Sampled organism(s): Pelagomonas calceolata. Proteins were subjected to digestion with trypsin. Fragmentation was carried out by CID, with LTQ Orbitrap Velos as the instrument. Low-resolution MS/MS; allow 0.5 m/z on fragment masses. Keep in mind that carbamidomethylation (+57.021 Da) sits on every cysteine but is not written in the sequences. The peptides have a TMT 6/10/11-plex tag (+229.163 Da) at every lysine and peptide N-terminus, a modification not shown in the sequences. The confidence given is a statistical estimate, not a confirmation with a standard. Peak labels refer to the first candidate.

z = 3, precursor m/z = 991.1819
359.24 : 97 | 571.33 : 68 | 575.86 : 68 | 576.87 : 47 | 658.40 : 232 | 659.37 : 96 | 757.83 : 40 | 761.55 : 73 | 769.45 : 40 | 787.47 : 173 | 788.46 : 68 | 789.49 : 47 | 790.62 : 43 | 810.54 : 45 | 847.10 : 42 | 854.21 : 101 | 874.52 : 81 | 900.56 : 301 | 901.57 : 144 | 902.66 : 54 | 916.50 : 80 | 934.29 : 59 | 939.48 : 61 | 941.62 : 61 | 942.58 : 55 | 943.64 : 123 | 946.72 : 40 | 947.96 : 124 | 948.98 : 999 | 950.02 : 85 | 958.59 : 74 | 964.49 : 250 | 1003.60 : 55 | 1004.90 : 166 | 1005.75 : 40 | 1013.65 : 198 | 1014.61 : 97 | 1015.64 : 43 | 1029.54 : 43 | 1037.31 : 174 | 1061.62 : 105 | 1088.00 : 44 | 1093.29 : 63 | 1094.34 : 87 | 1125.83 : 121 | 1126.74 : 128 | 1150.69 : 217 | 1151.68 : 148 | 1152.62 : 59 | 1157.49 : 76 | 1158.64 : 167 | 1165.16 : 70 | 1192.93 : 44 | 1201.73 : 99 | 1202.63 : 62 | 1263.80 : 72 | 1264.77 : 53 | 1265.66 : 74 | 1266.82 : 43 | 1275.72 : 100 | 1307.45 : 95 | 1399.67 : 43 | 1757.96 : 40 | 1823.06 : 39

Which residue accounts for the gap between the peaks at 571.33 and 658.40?
The two peaks differ by 87.07; this matches serine (S), residue mass 87.03.

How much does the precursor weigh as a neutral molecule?
Neutral mass: 2970.524 Da; formula: (m/z − 1.00728) × 3.

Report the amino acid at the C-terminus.
Arginine (R)

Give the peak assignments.
y3 359.24 | y5 571.33 | y6 658.40 | y6 isotope 659.37 | b5 761.55 | y7-H2O 769.45 | y7 787.47 | y7 isotope 788.46 | y15^2 854.21 | b6 874.52 | y8 900.56 | y8 isotope 901.57 | b7 1003.60 | y9 1013.65 | y9 isotope 1014.61 | b17^2 1093.29 | y10 or b8 1150.69 | y11 1263.80 | b9 1265.66 | b9 isotope 1266.82 | b21^2 1307.45

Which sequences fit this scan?
ITGM(+15.99)LLEM(+15.99)DNSELLHLLESPDALR (prob. 99%)

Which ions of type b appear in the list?
b5, b6, b7, b9, b17 and b21.